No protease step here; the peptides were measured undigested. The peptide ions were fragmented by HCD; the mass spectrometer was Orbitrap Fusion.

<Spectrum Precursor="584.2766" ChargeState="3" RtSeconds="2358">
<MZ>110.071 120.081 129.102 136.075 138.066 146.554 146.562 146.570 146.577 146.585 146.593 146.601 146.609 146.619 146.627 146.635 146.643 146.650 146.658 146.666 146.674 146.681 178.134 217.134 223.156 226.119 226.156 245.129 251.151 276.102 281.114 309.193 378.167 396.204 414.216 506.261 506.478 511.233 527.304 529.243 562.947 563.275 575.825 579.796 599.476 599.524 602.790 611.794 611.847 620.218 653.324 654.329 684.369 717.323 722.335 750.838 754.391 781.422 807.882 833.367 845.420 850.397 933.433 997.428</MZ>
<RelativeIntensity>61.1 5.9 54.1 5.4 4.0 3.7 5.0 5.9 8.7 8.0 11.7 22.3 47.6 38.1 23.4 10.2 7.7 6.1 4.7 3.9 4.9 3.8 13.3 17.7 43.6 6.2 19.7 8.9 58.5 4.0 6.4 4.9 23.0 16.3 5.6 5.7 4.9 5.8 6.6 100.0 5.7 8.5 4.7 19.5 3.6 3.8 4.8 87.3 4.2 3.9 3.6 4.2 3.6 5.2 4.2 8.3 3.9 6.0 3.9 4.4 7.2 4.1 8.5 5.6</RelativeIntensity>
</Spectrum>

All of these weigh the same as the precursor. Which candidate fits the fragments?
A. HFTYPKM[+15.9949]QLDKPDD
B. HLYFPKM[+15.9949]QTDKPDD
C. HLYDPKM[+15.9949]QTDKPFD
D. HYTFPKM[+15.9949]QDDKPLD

Answer C: HLYDPKM[+15.9949]QTDKPFD.

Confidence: very strong, 99%
Peaks accounted for:
m/z 110.071: Imm-H
m/z 120.081: Imm-F
m/z 136.075: Imm-Y
m/z 217.134: int. PF-CO
m/z 223.156: a2
m/z 226.156: int. PK
m/z 245.129: int. PF
m/z 251.151: b2
m/z 276.102: int. M[+15.9949]Q
m/z 281.114: y2
m/z 378.167: y3
m/z 396.204: b3-H2O
m/z 414.216: b3
m/z 506.261: y4
m/z 511.233: b4-H2O
m/z 529.243: b4
m/z 562.947: precursor-CH4SO^3+
m/z 579.796: y10-CH4SO^2+
m/z 602.790: y10-H2O^2+
m/z 611.794: y10^2+
m/z 717.323: int. PKM[+15.9949]QTD
m/z 722.335: y6
m/z 750.838: y12^2+
m/z 754.391: b6
m/z 833.367: y7-NH3
m/z 850.397: y7
m/z 933.433: y8-CH4SO
m/z 997.428: y8